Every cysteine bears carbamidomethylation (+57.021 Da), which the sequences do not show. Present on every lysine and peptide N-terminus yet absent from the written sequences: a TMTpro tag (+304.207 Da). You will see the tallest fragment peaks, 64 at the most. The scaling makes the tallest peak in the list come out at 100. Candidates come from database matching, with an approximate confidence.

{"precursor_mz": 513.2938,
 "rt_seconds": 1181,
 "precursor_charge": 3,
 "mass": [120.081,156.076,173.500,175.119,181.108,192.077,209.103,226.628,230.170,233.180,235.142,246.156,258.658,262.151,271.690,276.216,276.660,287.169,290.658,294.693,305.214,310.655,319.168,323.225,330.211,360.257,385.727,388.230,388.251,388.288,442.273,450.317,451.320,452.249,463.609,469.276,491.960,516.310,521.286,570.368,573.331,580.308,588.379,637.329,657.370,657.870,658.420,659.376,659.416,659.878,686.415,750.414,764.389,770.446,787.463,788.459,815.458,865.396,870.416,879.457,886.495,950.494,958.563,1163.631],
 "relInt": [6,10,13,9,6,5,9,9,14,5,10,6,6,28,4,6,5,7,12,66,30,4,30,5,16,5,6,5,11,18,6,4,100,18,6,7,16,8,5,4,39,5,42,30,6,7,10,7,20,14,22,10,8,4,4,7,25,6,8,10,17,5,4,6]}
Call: M[+15.9949]QGLEAHK
Match confidence: 99%
Modified residues: oxidation on M1
Chemical formula: C54[13C]14H114N14[15N]4O19S
Theoretical neutral mass: 1536.8579 Da
Precursor error: +1.1 ppm
Intensity explained: 61%
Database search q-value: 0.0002
Source protein: Tricarboxylate transport protein, mitochondrial (Slc25a1, P32089)
Position in protein: 248-255
Protein's organism: Rattus norvegicus
Precursor neutral mass: 1536.860 Da
Peak labels: y1 at 451.320; y2^2 at 294.693; y2 at 588.379; b3-CH4SO at 573.331; whole tag at 305.214; b3 at 637.329; b5-CH4SO at 815.458; b4-CH4SO at 686.415; y3 at 659.416; b1 at 452.249; b6-CH4SO at 886.495; parent-CH4SO^3 at 491.960; y3^2 at 330.211; b4 at 750.414; b5 at 879.457; internal-AH at 209.103; b2-CH4SO at 516.310; y4 at 788.459; internal-AH-CO at 181.108; y4-H2O^2 at 385.727; y5-H2O^2 at 442.273; b6 at 950.494; b2 at 580.308; y6 at 958.563; y4-H2O at 770.446; y2-H2O at 570.368

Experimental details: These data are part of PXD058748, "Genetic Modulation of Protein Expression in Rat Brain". The sample comes from Rattus norvegicus. Experimental condition: material: whole brain. The proteins had been digested by trypsin. Mass spectrometer Orbitrap Fusion, fragmentation HCD.